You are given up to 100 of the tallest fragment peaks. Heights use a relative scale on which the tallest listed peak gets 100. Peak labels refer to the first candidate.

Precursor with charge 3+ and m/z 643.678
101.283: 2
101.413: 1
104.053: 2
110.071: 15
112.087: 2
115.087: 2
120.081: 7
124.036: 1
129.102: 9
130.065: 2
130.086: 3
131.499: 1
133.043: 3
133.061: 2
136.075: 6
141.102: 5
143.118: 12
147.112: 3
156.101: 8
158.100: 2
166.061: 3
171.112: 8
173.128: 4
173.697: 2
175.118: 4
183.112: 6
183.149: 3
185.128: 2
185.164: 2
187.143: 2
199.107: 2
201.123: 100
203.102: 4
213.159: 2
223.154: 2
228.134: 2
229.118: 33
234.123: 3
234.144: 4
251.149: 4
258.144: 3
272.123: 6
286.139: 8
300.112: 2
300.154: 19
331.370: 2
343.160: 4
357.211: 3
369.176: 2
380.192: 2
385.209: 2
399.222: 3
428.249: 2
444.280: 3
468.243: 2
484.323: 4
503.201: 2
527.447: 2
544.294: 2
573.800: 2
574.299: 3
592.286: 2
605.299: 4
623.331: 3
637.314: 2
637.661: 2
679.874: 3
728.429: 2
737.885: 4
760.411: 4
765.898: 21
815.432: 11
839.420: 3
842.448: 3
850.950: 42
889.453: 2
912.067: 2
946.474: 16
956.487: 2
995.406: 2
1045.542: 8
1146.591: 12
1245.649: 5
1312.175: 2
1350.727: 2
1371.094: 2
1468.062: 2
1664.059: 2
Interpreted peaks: y1 +K (147.112), y2 +S (234.144), y4 +PL (444.280), y6 +C[Carbamidomethyl]R (760.411), y7 +E (889.453), y8 +G (946.474), y9 +V (1045.542), y10 +T (1146.591), y10²⁺ (573.800), y11 +V (1245.649), y11²⁺ (623.331), y12²⁺ +I (679.874), y14²⁺ +GD (765.898), y15²⁺ +V (815.432), y16²⁺ +A (850.950), b2 +DI (229.118), b3 +A (300.154), b4 +V (399.222), y1-H2O (129.102), y1-NH3 (130.086), a2 (201.123), internal-AV-CO (143.118), internal-AV (171.112), internal-IA (185.128), internal-IV-CO (185.164), internal-IV (213.159), internal-AVG (228.134), internal-TVG (258.144), internal-VGD (272.123), internal-GDI (286.139), internal-AVGD (343.160), internal-VTVG (357.211), internal-VGDI (385.209), internal-GEC[Carbamidomethyl]R (503.201), imm. R-NH3 (112.087), imm. C(cam) (133.043)
Candidate: DIAVGDIVTVGEC[Carbamidomethyl]RPLSK (99%)
Modifications: carbamidomethylation on C13
Elemental formula: C82H141N23O28S
Intensity explained: 70%
Bond coverage: 13 of 17
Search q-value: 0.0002
Protein: Small ribosomal subunit protein uS17 (bma-rps-11, A0A0J9XUF9)
Protein positions: 119-136

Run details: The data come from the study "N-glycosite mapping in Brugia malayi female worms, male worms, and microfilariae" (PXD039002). Taxonomy: Brugia malayi. Conditions of this sample: material: whole worms; time: adult male; treatment: PNGase F deglycosylation in 18O water; extract: total tryptic peptides (no enrichment). The peptides come from proteins digested with trypsin. Note that the instrument was Q Exactive.